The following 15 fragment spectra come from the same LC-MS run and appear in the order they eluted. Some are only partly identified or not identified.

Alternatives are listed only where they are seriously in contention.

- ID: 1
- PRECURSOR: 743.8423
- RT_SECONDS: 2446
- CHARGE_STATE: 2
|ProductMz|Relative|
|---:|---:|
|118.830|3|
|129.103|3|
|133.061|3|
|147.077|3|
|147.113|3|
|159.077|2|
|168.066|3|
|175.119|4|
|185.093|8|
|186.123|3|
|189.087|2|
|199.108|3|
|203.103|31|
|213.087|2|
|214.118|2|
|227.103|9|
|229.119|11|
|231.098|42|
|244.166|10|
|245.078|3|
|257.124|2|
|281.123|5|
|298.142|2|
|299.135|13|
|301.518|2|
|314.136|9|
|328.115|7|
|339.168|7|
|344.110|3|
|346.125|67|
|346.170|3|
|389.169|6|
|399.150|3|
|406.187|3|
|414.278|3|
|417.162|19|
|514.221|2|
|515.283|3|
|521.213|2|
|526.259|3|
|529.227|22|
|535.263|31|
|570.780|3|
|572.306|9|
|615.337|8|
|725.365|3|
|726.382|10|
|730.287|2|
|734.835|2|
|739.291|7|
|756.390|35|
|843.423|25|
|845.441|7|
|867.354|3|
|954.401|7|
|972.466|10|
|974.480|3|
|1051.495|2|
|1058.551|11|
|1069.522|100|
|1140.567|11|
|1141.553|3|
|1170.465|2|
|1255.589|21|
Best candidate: TEDAPESPSGPSSPK as its M+1 isotope (confidence 99%)
Modified residues: none
Molecular formula: C61H96N16O27
Theoretical neutral mass: 1484.6631 Da
Backbone bonds with an ion: 10 of 14
From protein: Capping protein regulator and myosin 1 linker 1 (CARMIL1, A0A1D5PTP4)
Neutral mass: 1485.670 Da (M+1 peak)
Stretches of unproven order: T1-E2, P8-S9, P11-S13
Fragment matches: y1-H2O 129.103 | y1 147.113 | internal-SP 185.093 | internal-PE-CO 199.108 | a2 203.103 | b2-H2O 213.087 | internal-PE 227.103 | b2 231.098 | y2 244.166 | internal-ED 245.078 | internal-APE 298.142 | internal-PES 314.136 | b3-H2O 328.115 | internal-PSGP 339.168 | b3 346.125 | a4 389.169 | b4-H2O 399.150 | b4 417.162 | b5 514.221 | y5 515.283 | y11-H2O^2 526.259 | y11^2 535.263 | y12^2 570.780 | y6 572.306 | b7 730.287 | parent-NH3^2 734.835 | y8 756.390 | y9 843.423 | y10 972.466 | y11 1069.522 | y12 1140.567 | y13 1255.589

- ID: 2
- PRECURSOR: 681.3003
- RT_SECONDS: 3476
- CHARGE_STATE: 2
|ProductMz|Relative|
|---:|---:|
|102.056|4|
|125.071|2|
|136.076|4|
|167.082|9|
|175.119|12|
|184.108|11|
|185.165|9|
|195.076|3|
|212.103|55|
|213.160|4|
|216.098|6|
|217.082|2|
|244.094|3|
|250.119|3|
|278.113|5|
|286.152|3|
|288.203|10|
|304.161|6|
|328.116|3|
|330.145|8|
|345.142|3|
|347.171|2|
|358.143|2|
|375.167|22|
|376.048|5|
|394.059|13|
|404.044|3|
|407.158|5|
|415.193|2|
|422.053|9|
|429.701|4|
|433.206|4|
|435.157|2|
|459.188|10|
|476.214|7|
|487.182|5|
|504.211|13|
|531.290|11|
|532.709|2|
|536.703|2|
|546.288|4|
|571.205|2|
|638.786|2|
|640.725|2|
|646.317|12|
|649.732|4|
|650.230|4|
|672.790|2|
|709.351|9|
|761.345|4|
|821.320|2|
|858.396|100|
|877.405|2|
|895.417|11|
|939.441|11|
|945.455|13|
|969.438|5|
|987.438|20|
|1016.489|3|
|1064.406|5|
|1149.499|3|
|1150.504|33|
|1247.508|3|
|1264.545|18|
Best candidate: PNYEPDDNEIR (confidence 99%)
Modified residues: none
Molecular formula: C57H84N16O23
Theoretical neutral mass: 1360.5895 Da
Backbone bonds with an ion: 9 of 10
Neutral mass: 1360.586 Da
Stretches of unproven order: N8-E9
Fragment matches: immonium E 102.056 | immonium Y 136.076 | y1 175.119 | a2 184.108 | b2-NH3 195.076 | b2 212.103 | internal-NE-CO 216.098 | internal-NE 244.094 | internal-NY-CO 250.119 | internal-NY 278.113 | y2 288.203 | internal-PDD 328.116 | a3 347.171 | b3-NH3 358.143 | b3 375.167 | internal-NYE 407.158 | y7^2 429.701 | a4 476.214 | b4-NH3 487.182 | b4 504.211 | y4 531.290 | internal-PDDNE 571.205 | y5 646.317 | parent-NH3^2 672.790 | y6 761.345 | y7 858.396 | y8-H2O 969.438 | y8 987.438 | y9 1150.504 | y10-NH3 1247.508 | y10 1264.545

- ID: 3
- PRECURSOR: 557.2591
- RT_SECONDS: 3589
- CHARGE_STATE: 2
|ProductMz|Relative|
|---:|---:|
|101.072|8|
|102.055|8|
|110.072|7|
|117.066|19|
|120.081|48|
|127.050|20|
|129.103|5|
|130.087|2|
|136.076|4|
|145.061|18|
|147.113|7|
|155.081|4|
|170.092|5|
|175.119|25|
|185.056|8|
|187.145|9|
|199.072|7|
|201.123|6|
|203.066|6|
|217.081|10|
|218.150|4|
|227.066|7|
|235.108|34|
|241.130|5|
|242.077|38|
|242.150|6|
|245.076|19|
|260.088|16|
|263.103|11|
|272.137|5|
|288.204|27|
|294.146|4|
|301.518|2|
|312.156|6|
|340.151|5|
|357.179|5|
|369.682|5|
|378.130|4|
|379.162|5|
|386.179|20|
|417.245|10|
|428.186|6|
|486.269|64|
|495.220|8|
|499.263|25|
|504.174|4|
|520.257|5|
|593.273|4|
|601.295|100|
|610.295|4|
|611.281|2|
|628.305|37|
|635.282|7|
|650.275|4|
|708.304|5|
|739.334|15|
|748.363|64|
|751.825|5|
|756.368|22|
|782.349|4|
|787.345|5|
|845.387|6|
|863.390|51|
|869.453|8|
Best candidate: EDLQELND(-h2o)R (confidence 90%)
Modified residues: dehydration on D8
Molecular formula: C45H72N14O19
Theoretical neutral mass: 1112.5098 Da
Backbone bonds with an ion: 7 of 8
Neutral mass: 1112.504 Da
Stretches of unproven order: E1-D2
Fragment matches: immonium Q 101.072 | a1 102.055 | y1 175.119 | a2 217.081 | b2-H2O 227.066 | y4-H2O^2 241.130 | b2 245.076 | y2 272.137 | b3-H2O 340.151 | internal-DLQ 357.179 | y6-H2O^2 369.682 | y3 386.179 | y4 499.263 | y5-H2O 610.295 | y5-NH3 611.281 | y5 628.305 | y6-NH3 739.334 | y6 756.368 | y7 869.453

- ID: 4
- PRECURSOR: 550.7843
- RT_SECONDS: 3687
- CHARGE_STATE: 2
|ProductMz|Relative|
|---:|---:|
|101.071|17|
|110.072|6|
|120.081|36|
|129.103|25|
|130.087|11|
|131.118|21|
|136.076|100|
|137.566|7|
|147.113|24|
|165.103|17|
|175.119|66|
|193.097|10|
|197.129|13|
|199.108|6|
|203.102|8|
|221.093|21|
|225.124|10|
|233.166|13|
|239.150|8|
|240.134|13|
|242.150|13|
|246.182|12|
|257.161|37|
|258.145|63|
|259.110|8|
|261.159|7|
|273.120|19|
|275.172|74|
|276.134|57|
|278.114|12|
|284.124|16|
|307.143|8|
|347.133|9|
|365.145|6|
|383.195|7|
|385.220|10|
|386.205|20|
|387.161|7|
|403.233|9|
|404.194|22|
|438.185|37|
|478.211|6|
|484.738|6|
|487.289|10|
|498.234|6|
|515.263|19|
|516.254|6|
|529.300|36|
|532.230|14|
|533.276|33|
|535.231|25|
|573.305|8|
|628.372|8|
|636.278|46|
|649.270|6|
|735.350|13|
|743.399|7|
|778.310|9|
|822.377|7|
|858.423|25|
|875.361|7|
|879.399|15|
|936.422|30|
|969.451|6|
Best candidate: LQDDVPADVK as its M+1 isotope (confidence 99%)
Modified residues: none
Molecular formula: C47H78N12O18
Theoretical neutral mass: 1098.5557 Da
Backbone bonds with an ion: 6 of 9
From protein: Mitochondrial tRNA methylthiotransferase CDK5RAP1 (CDK5RAP1, A0A8V0YXT4)
Neutral mass: 1099.554 Da (M+1 peak)
Stretches of unproven order: L1-Q2, P6-D8
Fragment matches: immonium Q 101.071 | y1-H2O 129.103 | y1-NH3 130.087 | y1 147.113 | b2-NH3 225.124 | b2 242.150 | y2 246.182 | y9-H2O^2 484.738 | y5 529.300 | y6 628.372 | y7 743.399 | y8 858.423 | y9-NH3 969.451

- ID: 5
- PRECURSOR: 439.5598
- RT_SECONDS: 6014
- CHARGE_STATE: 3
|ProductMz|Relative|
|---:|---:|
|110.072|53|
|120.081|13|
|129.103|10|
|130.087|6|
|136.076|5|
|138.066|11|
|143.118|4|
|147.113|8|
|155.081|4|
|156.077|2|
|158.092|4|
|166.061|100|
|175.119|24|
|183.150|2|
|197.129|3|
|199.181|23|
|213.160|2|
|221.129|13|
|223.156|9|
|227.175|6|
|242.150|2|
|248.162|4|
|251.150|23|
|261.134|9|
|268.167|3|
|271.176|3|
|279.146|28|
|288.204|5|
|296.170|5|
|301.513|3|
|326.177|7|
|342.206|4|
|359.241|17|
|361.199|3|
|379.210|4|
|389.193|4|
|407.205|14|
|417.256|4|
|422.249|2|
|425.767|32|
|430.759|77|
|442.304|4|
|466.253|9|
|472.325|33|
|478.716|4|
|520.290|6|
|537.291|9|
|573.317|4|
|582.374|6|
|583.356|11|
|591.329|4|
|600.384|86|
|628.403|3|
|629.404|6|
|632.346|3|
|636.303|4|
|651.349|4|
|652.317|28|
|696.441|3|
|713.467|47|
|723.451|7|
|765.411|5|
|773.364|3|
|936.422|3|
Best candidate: PGIIYHC(cam)DLTK (confidence 90%)
Modified residues: carbamidomethylation on C7
Molecular formula: C59H93N15O17S
Theoretical neutral mass: 1315.6595 Da
Backbone bonds with an ion: 8 of 10
Neutral mass: 1315.658 Da
Stretches of unproven order: P1-G2, C7-D8
Fragment matches: immonium H 110.072 | y1-H2O 129.103 | y1-NH3 130.087 | immonium Y 136.076 | y1 147.113 | b2 155.081 | y2 248.162 | b3 268.167 | b8^2 478.716 | y5 636.303 | y6 773.364 | y7 936.422

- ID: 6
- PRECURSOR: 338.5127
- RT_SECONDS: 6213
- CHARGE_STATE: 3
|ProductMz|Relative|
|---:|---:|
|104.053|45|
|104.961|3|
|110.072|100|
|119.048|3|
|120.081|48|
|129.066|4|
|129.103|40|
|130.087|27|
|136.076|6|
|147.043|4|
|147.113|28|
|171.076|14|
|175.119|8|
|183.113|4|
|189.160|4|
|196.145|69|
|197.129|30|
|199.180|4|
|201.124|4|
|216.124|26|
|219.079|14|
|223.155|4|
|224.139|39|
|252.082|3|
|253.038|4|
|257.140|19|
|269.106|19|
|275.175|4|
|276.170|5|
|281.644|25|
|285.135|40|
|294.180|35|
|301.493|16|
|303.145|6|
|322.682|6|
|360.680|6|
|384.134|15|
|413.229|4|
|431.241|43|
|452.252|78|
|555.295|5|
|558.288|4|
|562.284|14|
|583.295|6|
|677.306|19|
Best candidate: no reliable match
Neutral mass: 1012.516 Da

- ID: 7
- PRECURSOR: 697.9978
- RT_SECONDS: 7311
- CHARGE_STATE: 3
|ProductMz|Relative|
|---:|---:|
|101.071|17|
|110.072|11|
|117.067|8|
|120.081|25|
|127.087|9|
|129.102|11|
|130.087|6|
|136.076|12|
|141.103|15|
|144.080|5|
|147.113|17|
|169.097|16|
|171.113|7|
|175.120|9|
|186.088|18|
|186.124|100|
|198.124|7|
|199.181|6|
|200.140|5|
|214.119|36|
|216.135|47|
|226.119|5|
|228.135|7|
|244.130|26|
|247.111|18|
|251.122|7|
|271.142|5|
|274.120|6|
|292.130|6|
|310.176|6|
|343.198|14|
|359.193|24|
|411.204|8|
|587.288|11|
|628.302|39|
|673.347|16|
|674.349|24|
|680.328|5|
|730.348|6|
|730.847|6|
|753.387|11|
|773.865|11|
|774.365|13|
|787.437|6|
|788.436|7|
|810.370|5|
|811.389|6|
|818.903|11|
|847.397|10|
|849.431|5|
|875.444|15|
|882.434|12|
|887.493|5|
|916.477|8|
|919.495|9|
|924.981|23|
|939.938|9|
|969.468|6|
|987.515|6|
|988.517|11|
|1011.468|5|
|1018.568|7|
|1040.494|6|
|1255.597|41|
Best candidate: NVGQFSGFPFEK(cam)GSDQYK (confidence 65%)
Neutral mass: 2090.972 Da
Fragment matches: immonium Q 101.071 | immonium F 120.081 | y1-H2O 129.102 | y1-NH3 130.087 | immonium Y 136.076 | y1 147.113 | a2 186.124 | b2 214.119 | b3 271.142 | internal-FSG-H2O 274.120 | internal-FSG 292.130 | y2 310.176 | y10^2 628.302 | y12^2 730.348 | y12^2 13C 730.847 | y13^2 773.865 | y13^2 13C 774.365 | y14^2 847.397 | y7 882.434 | y16^2 939.938 | y8 1011.468 | y10 1255.597

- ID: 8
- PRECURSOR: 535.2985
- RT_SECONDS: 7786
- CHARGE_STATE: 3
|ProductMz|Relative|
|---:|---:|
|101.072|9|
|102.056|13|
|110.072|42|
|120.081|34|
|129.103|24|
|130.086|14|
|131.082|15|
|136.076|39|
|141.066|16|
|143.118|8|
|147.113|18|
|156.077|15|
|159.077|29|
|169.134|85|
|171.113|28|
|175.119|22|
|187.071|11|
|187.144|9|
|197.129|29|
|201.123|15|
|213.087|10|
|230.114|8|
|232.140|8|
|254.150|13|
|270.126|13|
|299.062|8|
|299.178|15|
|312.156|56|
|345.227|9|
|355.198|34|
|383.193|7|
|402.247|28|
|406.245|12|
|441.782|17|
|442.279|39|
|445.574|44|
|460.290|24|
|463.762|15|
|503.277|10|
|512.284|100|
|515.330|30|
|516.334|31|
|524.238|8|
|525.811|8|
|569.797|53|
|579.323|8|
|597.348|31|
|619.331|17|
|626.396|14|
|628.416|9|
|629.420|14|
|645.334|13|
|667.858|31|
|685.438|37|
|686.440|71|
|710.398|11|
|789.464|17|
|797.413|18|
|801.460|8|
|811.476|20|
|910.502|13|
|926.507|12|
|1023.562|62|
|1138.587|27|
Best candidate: LGVPVDPDTLHATLR (confidence 99%)
Modified residues: none
Molecular formula: C71H118N20O22
Theoretical neutral mass: 1602.8730 Da
Backbone bonds with an ion: 10 of 14
Neutral mass: 1602.874 Da
Stretches of unproven order: L1-G2, T9-L10, A12-L14
Fragment matches: immonium H 110.072 | a2 143.118 | b2 171.113 | y1 175.119 | internal-GVP 254.150 | y5^2 299.178 | internal-PVD 312.156 | y7^2 406.245 | y4-H2O 442.279 | y12^3 445.574 | y4 460.290 | y8^2 463.762 | y9-H2O^2 503.277 | y9^2 512.284 | internal-PVDPD 524.238 | y10^2 569.797 | y5 597.348 | y11^2 619.331 | y12^2 667.858 | y7 811.476 | y8 926.507 | y9 1023.562 | y10 1138.587

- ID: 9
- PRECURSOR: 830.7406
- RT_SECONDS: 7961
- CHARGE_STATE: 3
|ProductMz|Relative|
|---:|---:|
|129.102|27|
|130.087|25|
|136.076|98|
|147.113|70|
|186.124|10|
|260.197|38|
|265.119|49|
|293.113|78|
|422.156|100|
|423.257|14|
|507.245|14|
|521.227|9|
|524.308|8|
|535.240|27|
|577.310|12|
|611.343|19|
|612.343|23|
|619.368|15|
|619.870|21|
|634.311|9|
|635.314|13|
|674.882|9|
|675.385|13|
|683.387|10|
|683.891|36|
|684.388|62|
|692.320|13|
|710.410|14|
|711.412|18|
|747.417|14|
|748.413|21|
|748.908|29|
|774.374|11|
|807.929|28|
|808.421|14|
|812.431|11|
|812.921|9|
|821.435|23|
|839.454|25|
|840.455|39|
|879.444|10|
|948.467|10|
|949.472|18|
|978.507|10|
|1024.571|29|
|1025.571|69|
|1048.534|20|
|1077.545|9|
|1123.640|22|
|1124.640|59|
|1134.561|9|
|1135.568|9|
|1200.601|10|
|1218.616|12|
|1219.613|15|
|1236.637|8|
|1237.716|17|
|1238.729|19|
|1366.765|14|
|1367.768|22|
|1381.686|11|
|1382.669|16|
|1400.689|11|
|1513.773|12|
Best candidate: LGVGNDSHVVVYDGSDQGLFSAPR as its M+1 isotope (confidence 80%)
Neutral mass: 2489.200 Da (M+1 peak)
Fragment matches: immonium Y 136.076 | y5 577.310 | y7 747.417 | b9 879.444 | b10 978.507 | y10 1077.545 | y11 1134.561 | y11 13C 1135.568

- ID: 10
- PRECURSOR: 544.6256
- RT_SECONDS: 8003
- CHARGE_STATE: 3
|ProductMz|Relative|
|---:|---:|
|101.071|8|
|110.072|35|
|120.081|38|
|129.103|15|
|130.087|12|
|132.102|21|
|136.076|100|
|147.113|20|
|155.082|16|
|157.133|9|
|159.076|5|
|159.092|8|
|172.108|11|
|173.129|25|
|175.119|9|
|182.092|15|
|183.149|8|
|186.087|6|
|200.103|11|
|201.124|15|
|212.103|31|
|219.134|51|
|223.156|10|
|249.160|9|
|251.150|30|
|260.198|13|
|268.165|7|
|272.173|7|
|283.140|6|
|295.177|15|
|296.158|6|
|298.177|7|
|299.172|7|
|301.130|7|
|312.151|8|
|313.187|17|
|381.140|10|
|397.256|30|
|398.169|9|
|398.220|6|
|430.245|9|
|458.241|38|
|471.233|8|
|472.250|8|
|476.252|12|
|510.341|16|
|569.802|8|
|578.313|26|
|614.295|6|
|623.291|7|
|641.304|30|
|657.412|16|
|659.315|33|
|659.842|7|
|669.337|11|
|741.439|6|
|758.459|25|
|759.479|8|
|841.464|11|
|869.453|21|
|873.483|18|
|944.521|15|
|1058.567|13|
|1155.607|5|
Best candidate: QAIYPNADTFIHLK as its M+1 isotope (confidence 99%)
Modified residues: none
Molecular formula: C76H115N19O21
Theoretical neutral mass: 1629.8515 Da
Backbone bonds with an ion: 12 of 13
From protein: Histone-lysine N-methyltransferase 2C (KMT2C, A0A8V1AA15)
Neutral mass: 1630.855 Da (M+1 peak)
Stretches of unproven order: Q1-A2
Fragment matches: a1 101.071 | immonium H 110.072 | immonium F 120.081 | y1-H2O 129.103 | y1-NH3 130.087 | immonium Y 136.076 | y1 147.113 | a2 172.108 | b2-H2O 182.092 | internal-NA 186.087 | b2 200.103 | internal-PN 212.103 | internal-IH-CO 223.156 | internal-IH 251.150 | y2 260.198 | internal-PNA 283.140 | b3-H2O 295.177 | b3-NH3 296.158 | b3 313.187 | y3 397.256 | internal-PNAD 398.169 | internal-FIH 398.220 | b4-H2O 458.241 | b4 476.252 | y4 510.341 | y10-NH3^2 569.802 | y10^2 578.313 | y5 657.412 | y11^2 659.842 | b6-H2O 669.337 | y6 758.459 | y7 873.483 | y8 944.521 | y9 1058.567 | y10 1155.607

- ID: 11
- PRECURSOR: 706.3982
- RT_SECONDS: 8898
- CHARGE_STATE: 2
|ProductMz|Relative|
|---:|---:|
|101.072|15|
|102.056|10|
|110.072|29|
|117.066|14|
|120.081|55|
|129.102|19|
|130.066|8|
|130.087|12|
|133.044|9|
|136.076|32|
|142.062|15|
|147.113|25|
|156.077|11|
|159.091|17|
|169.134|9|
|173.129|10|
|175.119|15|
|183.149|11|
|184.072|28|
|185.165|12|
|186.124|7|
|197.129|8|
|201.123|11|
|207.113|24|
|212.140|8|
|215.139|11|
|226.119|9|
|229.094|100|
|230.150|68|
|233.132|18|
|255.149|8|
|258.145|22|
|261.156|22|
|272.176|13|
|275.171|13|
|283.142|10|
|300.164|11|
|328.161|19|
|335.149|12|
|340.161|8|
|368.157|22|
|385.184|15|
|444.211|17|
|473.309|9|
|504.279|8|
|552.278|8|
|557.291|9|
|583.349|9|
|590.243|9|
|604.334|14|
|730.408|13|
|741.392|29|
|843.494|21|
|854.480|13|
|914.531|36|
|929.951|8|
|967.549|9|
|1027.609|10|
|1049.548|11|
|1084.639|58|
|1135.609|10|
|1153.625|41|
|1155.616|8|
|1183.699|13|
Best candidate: (cam)-GNVGLALQELVNK (confidence 65%)
Neutral mass: 1410.782 Da
Fragment matches: immonium Q 101.072 | immonium E 102.056 | y1-H2O 129.102 | y1-NH3 130.087 | y1 147.113 | b2 229.094 | y2 261.156 | a3 300.164 | b3 328.161 | b4-NH3 368.157 | b4 385.184 | y4 473.309 | b6-NH3 552.278 | y11-H2O^2 583.349 | y6 730.408 | y7 843.494 | y8 914.531 | y9 1027.609 | y10 1084.639 | y11 1183.699

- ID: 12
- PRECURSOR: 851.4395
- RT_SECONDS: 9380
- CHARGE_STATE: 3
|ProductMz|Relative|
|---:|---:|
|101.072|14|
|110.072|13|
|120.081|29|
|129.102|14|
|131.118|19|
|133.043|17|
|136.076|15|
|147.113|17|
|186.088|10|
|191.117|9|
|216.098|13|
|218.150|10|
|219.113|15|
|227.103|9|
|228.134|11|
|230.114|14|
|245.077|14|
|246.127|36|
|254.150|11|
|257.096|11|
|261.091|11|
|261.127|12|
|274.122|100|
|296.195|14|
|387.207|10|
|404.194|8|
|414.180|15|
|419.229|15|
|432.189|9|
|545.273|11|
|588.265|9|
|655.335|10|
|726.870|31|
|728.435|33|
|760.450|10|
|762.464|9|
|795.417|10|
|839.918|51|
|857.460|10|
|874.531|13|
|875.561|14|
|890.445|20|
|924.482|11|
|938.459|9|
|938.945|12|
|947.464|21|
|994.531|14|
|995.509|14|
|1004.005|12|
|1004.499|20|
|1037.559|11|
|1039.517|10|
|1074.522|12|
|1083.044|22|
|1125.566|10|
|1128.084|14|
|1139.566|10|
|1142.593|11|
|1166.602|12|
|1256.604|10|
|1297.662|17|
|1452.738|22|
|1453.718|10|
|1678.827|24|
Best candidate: IC(cam)ISALNTPEPVMMHEPLVGSQK as its M+1 isotope (confidence 90%)
Modified residues: carbamidomethylation on C2
Molecular formula: C110H183N29O34S3
Theoretical neutral mass: 2550.2644 Da
Backbone bonds with an ion: 15 of 22
From protein: HMG box transcription factor BBX (BBX, A0A8V0XQ05)
Neutral mass: 2551.297 Da (M+1 peak)
Stretches of unproven order: I1-C2, P9-E10, P11-V12, P17-V19, G20-Q22
Fragment matches: immonium Q 101.072 | immonium H 110.072 | y1-H2O 129.102 | immonium C(cam) 133.043 | y1 147.113 | internal-NT 216.098 | internal-PE 227.103 | internal-LN 228.134 | a2 246.127 | b2 274.122 | b3 387.207 | y4 419.229 | internal-C(cam)ISA 432.189 | b5 545.273 | y13^2 726.870 | y7 728.435 | y15^2 839.918 | y8 857.460 | y16^2 890.445 | y17-H2O^2 938.459 | y17-NH3^2 938.945 | y17^2 947.464 | y9 994.531 | y18-NH3^2 995.509 | y18^2 1004.005 | y18^2 13C 1004.499 | y19^2 1039.517 | y20-NH3^2 1074.522 | y20^2 1083.044 | y10 1125.566 | y21^2 1139.566 | y11 1256.604 | y13 1452.738 | y15 1678.827

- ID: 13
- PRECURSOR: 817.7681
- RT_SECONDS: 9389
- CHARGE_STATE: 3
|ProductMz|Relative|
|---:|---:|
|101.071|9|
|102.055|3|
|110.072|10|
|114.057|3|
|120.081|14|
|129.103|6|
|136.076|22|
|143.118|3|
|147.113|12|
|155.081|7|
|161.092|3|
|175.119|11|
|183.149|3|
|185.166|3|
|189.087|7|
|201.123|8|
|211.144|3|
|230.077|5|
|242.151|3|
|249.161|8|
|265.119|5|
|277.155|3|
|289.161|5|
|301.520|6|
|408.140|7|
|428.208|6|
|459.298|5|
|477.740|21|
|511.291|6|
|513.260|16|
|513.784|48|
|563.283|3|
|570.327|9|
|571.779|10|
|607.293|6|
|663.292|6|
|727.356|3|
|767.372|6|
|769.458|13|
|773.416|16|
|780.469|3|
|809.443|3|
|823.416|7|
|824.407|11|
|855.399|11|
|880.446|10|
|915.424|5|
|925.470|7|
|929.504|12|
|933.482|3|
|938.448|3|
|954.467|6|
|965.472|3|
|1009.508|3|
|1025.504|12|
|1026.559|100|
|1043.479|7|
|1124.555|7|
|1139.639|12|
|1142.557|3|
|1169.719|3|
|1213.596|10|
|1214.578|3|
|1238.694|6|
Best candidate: STPSC(cam)PATLQVAVLPGVGQEAQIK (confidence 90%)
Modified residues: carbamidomethylation on C5
Molecular formula: C106H179N29O35S
Theoretical neutral mass: 2450.2839 Da
Backbone bonds with an ion: 11 of 23
Neutral mass: 2450.282 Da
Stretches of unproven order: S1-T2, P3-L9, G16-V17, G18-E20, A21-I23
Fragment matches: immonium Q 101.071 | immonium E 102.055 | y1-H2O 129.103 | y1 147.113 | internal-PG 155.081 | a2 161.092 | internal-LP-CO 183.149 | b2 189.087 | internal-LP 211.144 | internal-LQ 242.151 | y4 459.298 | internal-PATLQ 511.291 | y10^2 513.784 | y11^2 570.327 | y7 773.416 | b9 915.424 | y9 929.504 | y10 1026.559 | b10 1043.479 | b11-H2O 1124.555 | y11 1139.639 | b11 1142.557 | b12 1213.596 | y12 1238.694

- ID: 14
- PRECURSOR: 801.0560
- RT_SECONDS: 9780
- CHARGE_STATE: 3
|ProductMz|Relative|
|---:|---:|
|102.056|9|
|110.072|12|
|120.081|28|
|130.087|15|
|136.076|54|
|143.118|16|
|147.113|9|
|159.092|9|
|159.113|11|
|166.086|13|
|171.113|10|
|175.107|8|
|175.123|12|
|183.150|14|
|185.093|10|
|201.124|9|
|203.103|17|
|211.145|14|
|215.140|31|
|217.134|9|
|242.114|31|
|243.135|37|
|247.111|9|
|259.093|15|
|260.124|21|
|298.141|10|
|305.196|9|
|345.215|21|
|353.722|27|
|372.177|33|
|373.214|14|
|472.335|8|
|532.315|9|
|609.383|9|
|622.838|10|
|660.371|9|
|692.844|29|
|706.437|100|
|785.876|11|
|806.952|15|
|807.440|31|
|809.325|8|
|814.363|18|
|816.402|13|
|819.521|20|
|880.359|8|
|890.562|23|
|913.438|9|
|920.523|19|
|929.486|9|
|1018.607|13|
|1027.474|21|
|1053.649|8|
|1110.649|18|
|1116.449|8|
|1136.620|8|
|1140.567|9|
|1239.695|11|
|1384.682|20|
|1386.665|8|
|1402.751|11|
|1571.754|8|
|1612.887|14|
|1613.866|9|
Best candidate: LEEINMVGEPFLNVNC(cam)DHLR as its M+2 isotope (confidence 90%)
Modified residues: carbamidomethylation on C16
Molecular formula: C103H163N29O33S2
Theoretical neutral mass: 2398.1410 Da
Backbone bonds with an ion: 8 of 19
From protein: DNA replication licensing factor MCM4 (MCM4, E1C2U4)
Neutral mass: 2400.146 Da (M+2 peak)
Stretches of unproven order: L1-E2, I4-V7, G8-E9, P10-F11, N15-R20
Fragment matches: immonium E 102.056 | immonium H 110.072 | immonium F 120.081 | a2 215.140 | b2 243.135 | b3 372.177 | y11^2 692.844 | y13^2 785.876 | y6 814.363 | y7 913.438 | y8 1027.474 | y9 1140.567 | y11 1384.682

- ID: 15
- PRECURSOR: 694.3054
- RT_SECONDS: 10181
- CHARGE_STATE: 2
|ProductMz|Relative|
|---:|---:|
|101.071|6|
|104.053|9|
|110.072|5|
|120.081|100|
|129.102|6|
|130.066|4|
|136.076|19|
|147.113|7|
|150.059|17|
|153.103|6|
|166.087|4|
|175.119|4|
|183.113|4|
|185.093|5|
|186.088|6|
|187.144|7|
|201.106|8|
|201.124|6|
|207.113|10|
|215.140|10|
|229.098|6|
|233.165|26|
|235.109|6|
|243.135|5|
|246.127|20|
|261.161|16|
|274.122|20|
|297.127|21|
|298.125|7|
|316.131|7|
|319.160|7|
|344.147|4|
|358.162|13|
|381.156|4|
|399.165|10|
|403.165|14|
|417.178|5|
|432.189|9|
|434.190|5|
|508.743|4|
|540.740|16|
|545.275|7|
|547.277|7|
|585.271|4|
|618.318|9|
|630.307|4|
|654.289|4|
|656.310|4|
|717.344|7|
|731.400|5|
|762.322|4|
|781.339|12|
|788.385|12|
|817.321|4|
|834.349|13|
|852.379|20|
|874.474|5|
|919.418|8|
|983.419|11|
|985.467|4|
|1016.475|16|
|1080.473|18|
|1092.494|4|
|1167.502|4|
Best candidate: C(cam)LEPYGNLGSFM (confidence 75%)
Neutral mass: 1386.596 Da
Fragment matches: immonium M 104.053 | immonium F 120.081 | immonium Y 136.076 | y1 150.059 | a2 246.127 | b2 274.122 | y2 297.127 | b3 403.165 | internal-PYGN 432.189 | internal-PYGNL 545.275 | b7-NH3 817.321 | b7 834.349

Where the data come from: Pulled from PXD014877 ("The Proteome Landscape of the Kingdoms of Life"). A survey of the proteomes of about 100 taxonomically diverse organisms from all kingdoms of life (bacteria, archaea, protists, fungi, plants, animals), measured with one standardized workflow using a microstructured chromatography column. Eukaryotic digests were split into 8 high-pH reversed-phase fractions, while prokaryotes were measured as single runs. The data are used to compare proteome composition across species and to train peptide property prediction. Experimental condition: organism: Gallus gallus; fraction: high-pH fraction 7. Digest: trypsin. Instrument and fragmentation method: Q Exactive, HCD.